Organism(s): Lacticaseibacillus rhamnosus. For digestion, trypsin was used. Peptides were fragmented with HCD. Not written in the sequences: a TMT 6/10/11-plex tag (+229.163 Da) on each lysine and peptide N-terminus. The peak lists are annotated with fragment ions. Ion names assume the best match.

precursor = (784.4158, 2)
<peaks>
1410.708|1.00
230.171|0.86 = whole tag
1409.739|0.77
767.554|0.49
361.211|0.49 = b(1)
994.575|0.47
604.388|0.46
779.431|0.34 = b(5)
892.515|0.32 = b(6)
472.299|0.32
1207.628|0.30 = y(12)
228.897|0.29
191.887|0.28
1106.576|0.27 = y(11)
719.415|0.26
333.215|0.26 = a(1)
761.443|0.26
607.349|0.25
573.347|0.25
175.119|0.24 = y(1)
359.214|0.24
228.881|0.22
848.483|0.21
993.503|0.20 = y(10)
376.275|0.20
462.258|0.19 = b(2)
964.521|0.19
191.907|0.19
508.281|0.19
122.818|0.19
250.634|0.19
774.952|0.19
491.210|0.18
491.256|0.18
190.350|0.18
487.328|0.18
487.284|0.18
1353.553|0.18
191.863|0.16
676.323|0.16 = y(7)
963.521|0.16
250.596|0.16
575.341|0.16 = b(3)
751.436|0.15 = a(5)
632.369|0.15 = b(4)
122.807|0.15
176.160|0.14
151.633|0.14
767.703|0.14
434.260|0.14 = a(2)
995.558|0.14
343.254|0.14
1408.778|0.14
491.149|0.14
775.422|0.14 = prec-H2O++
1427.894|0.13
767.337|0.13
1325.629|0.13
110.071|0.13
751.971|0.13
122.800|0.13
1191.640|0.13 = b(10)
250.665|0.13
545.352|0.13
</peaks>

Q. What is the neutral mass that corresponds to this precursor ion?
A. The calculation (m/z − 1.00728) × 2 returns 1566.817 Da.

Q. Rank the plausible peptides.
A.
* MTIGFIGAGNMAR (99%)

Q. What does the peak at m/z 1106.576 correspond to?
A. It is y(11) at m/z 1106.576: the last 11 residues (IGFIGAGNMAR), charge 1+.

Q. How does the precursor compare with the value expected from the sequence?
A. The expected m/z is 784.4179, making the error -2.7 ppm.

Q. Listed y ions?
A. y1, y7, y10, y11 and y12.